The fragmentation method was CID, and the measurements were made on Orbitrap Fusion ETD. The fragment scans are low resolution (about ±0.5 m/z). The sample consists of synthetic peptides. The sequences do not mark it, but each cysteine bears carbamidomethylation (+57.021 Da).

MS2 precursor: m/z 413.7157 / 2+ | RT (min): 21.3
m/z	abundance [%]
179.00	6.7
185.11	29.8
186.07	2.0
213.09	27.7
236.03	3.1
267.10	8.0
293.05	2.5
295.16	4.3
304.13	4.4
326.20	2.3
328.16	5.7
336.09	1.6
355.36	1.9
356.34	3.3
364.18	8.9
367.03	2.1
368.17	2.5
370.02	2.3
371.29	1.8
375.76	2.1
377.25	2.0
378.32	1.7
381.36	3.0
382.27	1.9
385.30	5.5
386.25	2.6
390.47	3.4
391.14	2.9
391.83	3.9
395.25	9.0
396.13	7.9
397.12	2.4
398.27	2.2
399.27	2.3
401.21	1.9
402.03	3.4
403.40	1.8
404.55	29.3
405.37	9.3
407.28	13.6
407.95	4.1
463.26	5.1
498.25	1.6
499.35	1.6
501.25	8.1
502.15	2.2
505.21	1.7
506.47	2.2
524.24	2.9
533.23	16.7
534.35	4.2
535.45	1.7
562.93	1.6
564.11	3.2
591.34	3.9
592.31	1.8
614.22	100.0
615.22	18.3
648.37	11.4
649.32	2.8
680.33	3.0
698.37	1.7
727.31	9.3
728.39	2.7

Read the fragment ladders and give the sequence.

Given a precursor m/z of 413.7157 and a charge of 2+, the neutral mass equals 825.417 Da.

Take water plus a proton (19.018) as the start and read the y series from the C-terminus:
y1 179.00: +159.98 = C(+57.02)
y2 236.03: +57.03 = G
y3 293.05: +57.02 = G
y5 501.25: +208.20 = a mass that would fit A + H
y6 614.22: +112.97 = L/I
y7 727.31: +113.09 = L/I
Gap between the last y ion and the whole peptide (MH+): 99.11 = V

b series (read from the N-terminus; start 1.007, a proton):
b2 213.09: +212.08 = a mass that would fit D + P, or L/I + V
b3 326.20: +113.11 = L/I
b4 463.26: +137.06 = H
b5 534.35: +71.09 = A
b6 591.34: +56.99 = G
b7 648.37: +57.03 = G
(MH+ - H2O) less the final b ion: 160.04 = C(+57.02)

VLIHAGGC, calculated mass 825.417 Da, is the peptide that was matched. The steps do not tell L from I, so the letters chosen there are not shown by the ladders.

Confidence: near certain
Fragment matches:
y1+ 179.00
a2+ 185.11
b2+ 213.09
y2+ 236.03
y3+ 293.05
b3+ 326.20
y4+ or y7++ 364.18
p-H2O++ 404.55
b4+ 463.26
y5+ 501.25
y5+ M+1 502.15
b5+ 534.35
b5+ M+1 535.45
b6+ 591.34
b6+ M+1 592.31
y6+ 614.22
y6+ M+1 615.22
b7+ 648.37
b7+ M+1 649.32
y7+ 727.31
y7+ M+1 728.39